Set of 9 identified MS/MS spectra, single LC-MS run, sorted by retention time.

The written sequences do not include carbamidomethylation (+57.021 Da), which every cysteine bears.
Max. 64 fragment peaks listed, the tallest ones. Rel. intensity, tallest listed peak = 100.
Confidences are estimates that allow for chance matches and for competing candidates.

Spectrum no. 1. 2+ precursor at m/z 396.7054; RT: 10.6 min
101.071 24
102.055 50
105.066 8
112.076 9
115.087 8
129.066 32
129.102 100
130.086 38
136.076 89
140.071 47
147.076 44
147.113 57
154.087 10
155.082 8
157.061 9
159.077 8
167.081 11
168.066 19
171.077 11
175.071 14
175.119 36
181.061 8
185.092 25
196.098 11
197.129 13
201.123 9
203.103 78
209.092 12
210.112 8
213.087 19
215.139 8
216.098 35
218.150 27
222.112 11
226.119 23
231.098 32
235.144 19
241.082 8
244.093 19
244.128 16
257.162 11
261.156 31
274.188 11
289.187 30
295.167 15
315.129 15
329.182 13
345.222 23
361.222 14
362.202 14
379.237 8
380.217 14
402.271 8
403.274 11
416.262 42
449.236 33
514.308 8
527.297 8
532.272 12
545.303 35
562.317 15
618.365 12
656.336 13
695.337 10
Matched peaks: 147.113 (y1); 261.156 (y2); 362.202 (y3); 449.236 (y4); 562.317 (y5); 231.098 (b2); 129.102 (y1-H2O); 130.086 (y1-NH3); 244.128 (y2-NH3); 213.087 (b2-H2O); 203.103 (a2); 102.055 (imm(E))
Call: TEISTNK
ID confidence: fairly high
Modifications: none | Formula: C32H57N9O14 | Calculated monoisotopic mass: 791.4025 Da | Backbone bonds with an ion: 5 of 6

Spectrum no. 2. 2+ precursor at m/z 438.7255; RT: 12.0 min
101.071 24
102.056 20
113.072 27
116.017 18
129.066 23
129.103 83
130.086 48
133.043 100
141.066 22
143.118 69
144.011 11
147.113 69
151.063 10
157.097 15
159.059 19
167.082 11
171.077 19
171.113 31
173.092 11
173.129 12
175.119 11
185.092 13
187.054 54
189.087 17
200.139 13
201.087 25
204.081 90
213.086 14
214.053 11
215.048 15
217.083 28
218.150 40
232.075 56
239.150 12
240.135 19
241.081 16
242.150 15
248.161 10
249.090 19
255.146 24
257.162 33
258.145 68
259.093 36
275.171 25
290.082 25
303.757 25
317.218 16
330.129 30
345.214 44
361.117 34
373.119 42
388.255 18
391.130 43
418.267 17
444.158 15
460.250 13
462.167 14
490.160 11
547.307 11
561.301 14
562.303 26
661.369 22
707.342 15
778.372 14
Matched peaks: 175.119 (y1); 460.250 (y4); 561.301 (y5); 217.083 (b2); 255.146 (y2-NH3); 189.087 (a2)
Call: TDVTTSPR
ID confidence: fairly high
Modifications: none | Formula: C35H61N11O15 | Calculated monoisotopic mass: 875.4349 Da | Backbone bonds with an ion: 4 of 7 | Source protein: Hypoxia up-regulated protein 1 (Grp170, O46067) | Protein positions: 283-290

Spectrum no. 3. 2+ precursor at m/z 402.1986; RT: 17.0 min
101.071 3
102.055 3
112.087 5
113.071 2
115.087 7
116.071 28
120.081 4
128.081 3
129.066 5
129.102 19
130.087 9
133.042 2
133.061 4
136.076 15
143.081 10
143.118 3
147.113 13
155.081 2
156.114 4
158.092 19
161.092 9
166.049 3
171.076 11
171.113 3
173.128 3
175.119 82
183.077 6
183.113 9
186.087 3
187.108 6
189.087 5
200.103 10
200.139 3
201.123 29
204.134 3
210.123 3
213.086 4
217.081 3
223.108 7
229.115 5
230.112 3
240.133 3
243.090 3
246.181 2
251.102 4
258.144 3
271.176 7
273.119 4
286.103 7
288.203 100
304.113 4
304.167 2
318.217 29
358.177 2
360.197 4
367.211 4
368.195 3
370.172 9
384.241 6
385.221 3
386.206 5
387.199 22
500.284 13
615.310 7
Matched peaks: 175.119 (y1); 387.199 (y3); 500.284 (y4); 615.310 (y5); 189.087 (b2); 304.113 (b3); 158.092 (y1-NH3); 273.119 (y2-NH3); 370.172 (y3-NH3); 171.076 (b2-H2O); 286.103 (b3-H2O); 161.092 (a2); 112.087 (imm(R-NH3))
Call: STDIPDR
ID confidence: fairly high
Modifications: none | Formula: C32H54N10O14 | Calculated monoisotopic mass: 802.3821 Da | Backbone bonds with an ion: 4 of 6 | Source protein: Serine/threonine-protein kinase polo (polo, P52304) | Protein positions: 9-15

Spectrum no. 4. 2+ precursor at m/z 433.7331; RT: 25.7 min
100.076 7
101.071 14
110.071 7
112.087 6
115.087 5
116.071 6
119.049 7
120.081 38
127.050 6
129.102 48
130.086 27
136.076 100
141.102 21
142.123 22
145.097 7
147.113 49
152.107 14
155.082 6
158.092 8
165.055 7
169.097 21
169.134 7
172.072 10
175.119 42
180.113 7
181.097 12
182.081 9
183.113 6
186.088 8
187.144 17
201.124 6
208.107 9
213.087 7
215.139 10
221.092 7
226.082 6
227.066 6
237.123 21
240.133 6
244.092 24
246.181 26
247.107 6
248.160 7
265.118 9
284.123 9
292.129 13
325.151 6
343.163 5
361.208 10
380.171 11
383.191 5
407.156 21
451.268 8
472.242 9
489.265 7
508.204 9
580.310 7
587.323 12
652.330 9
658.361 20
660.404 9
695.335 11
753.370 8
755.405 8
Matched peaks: 147.113 (y1); 246.181 (y2); 361.208 (y3); 489.265 (y4); 652.330 (y5); 753.370 (y6); 215.139 (b2); 129.102 (y1-H2O); 130.086 (y1-NH3); 472.242 (y4-NH3); 187.144 (a2); 343.163 (internal-QDV); 407.156 (internal-YQD); 508.204 (internal-TYQD); 101.071 (imm(Q)); 136.076 (imm(Y))
Call: LTYQDVK
ID confidence: high
Modifications: none | Formula: C39H63N9O13 | Calculated monoisotopic mass: 865.4545 Da | Backbone bonds with an ion: 6 of 6 | Source protein: Lysine-specific demethylase 5 (Kdm5, Q9VMJ7) | Protein positions: 1073-1079

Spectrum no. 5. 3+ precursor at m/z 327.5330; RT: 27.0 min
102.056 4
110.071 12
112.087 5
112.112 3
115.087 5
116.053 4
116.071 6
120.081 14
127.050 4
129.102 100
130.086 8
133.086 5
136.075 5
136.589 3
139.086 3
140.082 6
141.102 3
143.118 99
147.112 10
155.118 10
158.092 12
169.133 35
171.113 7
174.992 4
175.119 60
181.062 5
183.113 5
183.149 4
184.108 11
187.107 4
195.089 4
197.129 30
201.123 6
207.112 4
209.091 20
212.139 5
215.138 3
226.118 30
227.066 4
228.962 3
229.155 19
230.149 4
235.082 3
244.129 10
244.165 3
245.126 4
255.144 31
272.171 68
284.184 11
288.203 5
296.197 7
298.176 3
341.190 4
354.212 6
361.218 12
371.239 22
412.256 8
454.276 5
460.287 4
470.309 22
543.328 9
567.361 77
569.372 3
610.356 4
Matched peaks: 175.119 (y1); 272.171 (y2); 136.589 (y2++); 371.239 (y3); 470.309 (y4); 567.361 (y5); 284.184 (y5++); 171.113 (b2); 610.356 (b6); 158.092 (y1-NH3); 255.144 (y2-NH3); 354.212 (y3-NH3); 143.118 (a2); 169.133 (internal-PV-CO); 197.129 (internal-PV); 244.129 (internal-DK); 296.197 (internal-PVV); 112.087 (imm(R-NH3))
Call: GIDKPVVPR
ID confidence: high
Modifications: none | Formula: C44H77N13O12 | Calculated monoisotopic mass: 979.5815 Da | Backbone bonds with an ion: 6 of 8 | Source protein: Protein Obscurin (Obsc, A8DYP0) | Protein positions: 115-123

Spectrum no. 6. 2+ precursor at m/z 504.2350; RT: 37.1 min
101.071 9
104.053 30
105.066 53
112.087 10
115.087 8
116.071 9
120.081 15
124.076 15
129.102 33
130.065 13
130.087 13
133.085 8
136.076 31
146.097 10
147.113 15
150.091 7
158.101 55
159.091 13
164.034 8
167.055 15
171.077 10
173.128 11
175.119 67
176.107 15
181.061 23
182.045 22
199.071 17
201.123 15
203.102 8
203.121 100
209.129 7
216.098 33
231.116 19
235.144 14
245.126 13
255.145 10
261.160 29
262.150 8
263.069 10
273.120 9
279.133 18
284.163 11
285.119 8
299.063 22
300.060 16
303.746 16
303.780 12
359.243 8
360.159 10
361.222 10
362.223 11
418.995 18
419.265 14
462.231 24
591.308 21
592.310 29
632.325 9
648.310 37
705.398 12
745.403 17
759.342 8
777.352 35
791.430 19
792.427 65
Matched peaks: 175.119 (y1); 462.231 (y4); 648.310 (y5); 777.352 (y6); 231.116 (b2); 360.159 (b3); 273.120 (y2-NH3); 759.342 (y6-H2O); 203.121 (a2); 104.053 (imm(M)); 112.087 (imm(R-NH3)); 159.091 (imm(W))
Call: MVEWTADR
ID confidence: fairly high
Modifications: none | Formula: C43H66N12O14S | Calculated monoisotopic mass: 1006.4542 Da | Backbone bonds with an ion: 4 of 7 | Source protein: Carnosine dipeptidase 2, isoform A (Cndp2, Q8MT58) | Protein positions: 48-55

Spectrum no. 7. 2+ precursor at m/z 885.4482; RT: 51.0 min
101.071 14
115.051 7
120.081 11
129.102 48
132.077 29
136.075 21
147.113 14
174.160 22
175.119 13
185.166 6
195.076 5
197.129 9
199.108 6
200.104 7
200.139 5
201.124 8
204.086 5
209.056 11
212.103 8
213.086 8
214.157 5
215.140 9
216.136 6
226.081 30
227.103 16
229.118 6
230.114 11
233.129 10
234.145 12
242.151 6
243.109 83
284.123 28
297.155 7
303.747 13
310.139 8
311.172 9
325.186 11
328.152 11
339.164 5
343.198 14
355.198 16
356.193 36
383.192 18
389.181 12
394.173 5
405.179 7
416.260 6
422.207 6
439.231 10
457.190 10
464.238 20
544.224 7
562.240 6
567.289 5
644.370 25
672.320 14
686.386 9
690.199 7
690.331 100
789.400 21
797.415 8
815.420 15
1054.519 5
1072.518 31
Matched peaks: 147.113 (y1); 234.145 (y2); 464.238 (y4); 690.331 (y6); 789.400 (y7); 1072.518 (y10); 243.109 (b2); 356.193 (b3); 129.102 (y1-H2O); 216.136 (y2-H2O); 672.320 (y6-H2O); 226.081 (b2-NH3); 339.164 (b3-NH3); 439.231 (b4-H2O); 567.289 (b5-H2O); 197.129 (internal-VP); 199.108 (internal-PE-CO); 212.103 (internal-TQ-H2O); 214.157 (internal-QL-CO); 215.140 (internal-LT); 227.103 (internal-PE); 230.114 (internal-TQ); 242.151 (internal-QL); 284.123 (internal-PAD); 310.139 (internal-PET-H2O); 325.186 (internal-QLT-H2O); 328.152 (internal-PET); 343.198 (internal-QLT); 383.192 (internal-PADV); 457.190 (internal-PETE); 544.224 (internal-PETES); 101.071 (imm(Q))
Call: NQLTQLPADVPETESK
ID confidence: high
Modifications: none | Formula: C75H124N20O29 | Calculated monoisotopic mass: 1768.8843 Da | Backbone bonds with an ion: 8 of 15

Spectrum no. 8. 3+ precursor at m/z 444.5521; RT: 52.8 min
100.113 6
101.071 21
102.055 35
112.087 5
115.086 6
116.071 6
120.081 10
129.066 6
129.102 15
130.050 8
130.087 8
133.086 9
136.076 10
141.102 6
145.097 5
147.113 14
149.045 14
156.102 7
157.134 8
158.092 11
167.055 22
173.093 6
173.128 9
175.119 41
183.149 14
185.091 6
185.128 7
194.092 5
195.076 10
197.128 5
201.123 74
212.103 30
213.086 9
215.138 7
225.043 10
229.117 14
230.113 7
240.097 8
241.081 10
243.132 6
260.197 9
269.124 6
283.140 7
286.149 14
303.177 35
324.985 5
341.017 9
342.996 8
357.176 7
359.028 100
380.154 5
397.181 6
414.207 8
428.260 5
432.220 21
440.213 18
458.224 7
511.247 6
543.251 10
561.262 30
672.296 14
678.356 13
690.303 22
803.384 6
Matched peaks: 175.119 (y1); 303.177 (y2); 432.220 (y3); 561.262 (y4); 690.303 (y5); 803.384 (y6); 229.117 (b2); 357.176 (b3); 458.224 (b4); 158.092 (y1-NH3); 286.149 (y2-NH3); 414.207 (y3-H2O); 543.251 (y4-H2O); 672.296 (y5-H2O); 440.213 (b4-H2O); 511.247 (b5-H2O); 201.123 (a2); 101.071 (imm(Q)); 102.055 (imm(E)); 112.087 (imm(R-NH3))
Call: DIQTALEEEQR
ID confidence: high
Modifications: none | Formula: C54H90N16O23 | Calculated monoisotopic mass: 1330.6365 Da | Backbone bonds with an ion: 9 of 10

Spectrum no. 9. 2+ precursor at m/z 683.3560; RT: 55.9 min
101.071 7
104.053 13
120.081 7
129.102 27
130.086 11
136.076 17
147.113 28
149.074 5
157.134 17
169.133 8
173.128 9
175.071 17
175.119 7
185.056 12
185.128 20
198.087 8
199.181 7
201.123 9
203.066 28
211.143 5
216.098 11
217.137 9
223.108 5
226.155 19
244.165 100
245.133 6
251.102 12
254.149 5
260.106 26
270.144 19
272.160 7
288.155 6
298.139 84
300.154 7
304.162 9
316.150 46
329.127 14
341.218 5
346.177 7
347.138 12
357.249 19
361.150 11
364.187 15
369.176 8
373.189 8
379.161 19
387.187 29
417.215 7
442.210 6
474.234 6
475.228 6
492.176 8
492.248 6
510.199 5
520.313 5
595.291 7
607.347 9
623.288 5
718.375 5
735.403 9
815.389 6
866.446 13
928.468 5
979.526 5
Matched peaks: 147.113 (y1); 244.165 (y2); 357.249 (y3); 520.313 (y4); 607.347 (y5); 735.403 (y6); 866.446 (y7); 979.526 (y8); 203.066 (b2); 316.150 (b3); 387.187 (b4); 129.102 (y1-H2O); 130.086 (y1-NH3); 226.155 (y2-H2O); 718.375 (y6-NH3); 185.056 (b2-H2O); 298.139 (b3-H2O); 369.176 (b4-H2O); 175.071 (a2); 288.155 (a3); 157.134 (internal-LA-CO); 173.128 (internal-SL-CO); 185.128 (internal-LA); 198.087 (internal-QS-H2O); 201.123 (internal-SL); 211.143 (internal-LP); 216.098 (internal-QS); 217.137 (internal-LM-CO); 223.108 (internal-SY-CO); 245.133 (internal-LM); 251.102 (internal-SY); 254.149 (internal-SLA-H2O); 260.106 (internal-MQ); 272.160 (internal-SLA); 329.127 (internal-MQS-H2O); 346.177 (internal-SYL-H2O); 347.138 (internal-MQS); 361.150 (internal-QSY-H2O); 364.187 (internal-SYL); 373.189 (internal-LMQ); 379.161 (internal-QSY); 492.248 (internal-QSYL); 510.199 (internal-MQSY); 101.071 (imm(Q)); 104.053 (imm(M)); 136.076 (imm(Y))
Call: DSLALMQSYLPK
ID confidence: high
Modifications: none | Formula: C61H100N14O19S | Calculated monoisotopic mass: 1364.7010 Da | Backbone bonds with an ion: 10 of 11 | Source protein: 26S proteasome non-ATPase regulatory subunit 1 (Rpn2, Q9V3P6) | Protein positions: 433-444

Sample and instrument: Origin (species): Drosophila melanogaster. Conditions of this sample: extract: affinity pull-down. Protease: trypsin. Data were collected with HCD fragmentation on Q Exactive.